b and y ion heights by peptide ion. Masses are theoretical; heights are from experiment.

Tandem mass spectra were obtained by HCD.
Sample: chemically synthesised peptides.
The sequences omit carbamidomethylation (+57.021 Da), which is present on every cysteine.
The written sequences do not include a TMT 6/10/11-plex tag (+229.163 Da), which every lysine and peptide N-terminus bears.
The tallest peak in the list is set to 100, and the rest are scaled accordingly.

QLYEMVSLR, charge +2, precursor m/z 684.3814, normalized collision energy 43
175.119/100 [y1]
288.203/12 [y2]
358.229/80 [b1]
375.235/12 [y3]
471.313/48 [b2]
474.303/6 [y4]
605.344/32 [y5]
634.376/31 [b3]
734.387/9 [y6]
763.419/71 [b4]
894.459/32 [b5]
897.450/14 [y7]
993.528/8 [b6]
1010.534/15 [y8]
1080.560/4 [b7]

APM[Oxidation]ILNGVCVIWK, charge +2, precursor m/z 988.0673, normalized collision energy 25
301.207/100 [b1]
376.276/45 [y1]
398.260/2 [b2]
545.295/6 [b3]
562.355/57 [y2]
658.380/14 [b4]
659.381/4 [y9(2+)]
675.439/23 [y3]
771.464/21 [b5]
774.508/8 [y4]
837.967/90 [y12(2+)]
885.507/13 [b6]
934.538/28 [y5]
1033.607/5 [y6]
1041.596/14 [b8]
1090.628/20 [y7]
1201.627/4 [b9]
1204.671/22 [y8]
1300.695/10 [b10]
1317.755/15 [y9]
1413.780/19 [b11]
1430.839/6 [y10]
1599.859/7 [b12]
1674.927/22 [y12]

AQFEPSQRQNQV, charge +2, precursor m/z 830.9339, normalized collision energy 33
246.145/3 [y2]
301.207/38 [b1]
360.188/3 [y3]
429.266/39 [b2]
488.246/3 [y4]
576.334/24 [b3]
587.314/16 [b8(2+)]
644.347/5 [y5]
651.344/7 [b9(2+)]
705.377/100 [b4]
708.365/10 [b10(2+)]
772.406/38 [y6]
802.430/3 [b5]
859.438/4 [y7]
889.462/7 [b6]
956.491/76 [y8]
1017.520/9 [b7]
1085.533/15 [y9]
1173.621/2 [b8]
1232.602/16 [y10]
1360.660/17 [y11]

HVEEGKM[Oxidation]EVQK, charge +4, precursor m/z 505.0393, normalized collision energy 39
184.118/3 [b1(2+)]
233.652/6 [b2(2+)]
252.671/2 [y2(2+)]
298.174/20 [b3(2+)]
302.205/1 [y3(2+)]
362.695/11 [b4(2+)]
367.229/49 [b1]
376.276/40 [y1]
380.226/48 [b6(3+)]
391.206/8 [b5(2+)]
429.237/26 [b7(3+)]
466.298/17 [b2]
472.252/12 [b8(3+)]
474.939/5 [y8(3+)]
504.334/81 [y2]
505.274/100 [b9(3+)]
569.835/30 [b6(2+)]
595.340/17 [b3]
603.403/16 [y3]
647.384/4 [y7(2+)]
707.874/10 [b8(2+)]
711.905/3 [y8(2+)]
724.383/5 [b4]
732.445/5 [y4]
757.408/2 [b9(2+)]
781.404/2 [b5]

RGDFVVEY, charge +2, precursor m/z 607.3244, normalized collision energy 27
182.081/17 [y1]
311.124/5 [y2]
353.198/4 [b4(2+)]
386.271/1 [b1]
402.732/23 [b5(2+)]
410.192/3 [y3]
452.266/39 [b6(2+)]
516.787/100 [b7(2+)]
558.320/9 [b3]
656.329/2 [y5]
705.388/4 [b4]
804.457/22 [b5]
903.525/31 [b6]
1032.568/17 [b7]

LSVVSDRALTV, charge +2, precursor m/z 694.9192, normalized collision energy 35
118.086/4 [y1]
219.134/41 [y2]
332.218/3 [y3]
343.254/93 [b1]
430.286/48 [b2]
493.795/65 [b7(2+)]
529.355/44 [b3]
559.356/100 [y5]
585.856/38 [b9(2+)]
628.423/61 [b4]
636.380/47 [b10(2+)]
674.383/7 [y6]
715.455/15 [b5]
761.415/24 [y7]
830.482/59 [b6]
860.484/30 [y8]
959.552/20 [y9]
1046.584/79 [y10]
1170.704/2 [b9]

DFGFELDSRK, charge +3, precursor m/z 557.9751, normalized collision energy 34
310.208/100 [y3(2+)]
345.197/5 [b1]
367.722/1 [y4(2+)]
376.276/5 [y1]
424.264/9 [y5(2+)]
492.266/2 [b2]
549.287/4 [b3]
590.830/2 [y8(2+)]
648.825/2 [b9(2+)]
664.364/7 [y9(2+)]
696.355/4 [b4]
825.398/7 [b5]
938.482/1 [b6]
1053.509/14 [b7]

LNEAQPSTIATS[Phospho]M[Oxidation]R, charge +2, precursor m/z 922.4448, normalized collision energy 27
175.119/19 [y1]
322.154/43 [y2]
343.254/30 [b1]
457.297/9 [b2]
489.153/8 [y3]
586.340/30 [b3]
590.200/6 [y4]
657.377/25 [b4]
661.237/17 [y5]
774.322/5 [y6]
785.435/100 [b5]
969.520/7 [b7]
1059.454/24 [y9]
1070.568/9 [b8]
1183.652/13 [b9]
1254.689/15 [b10]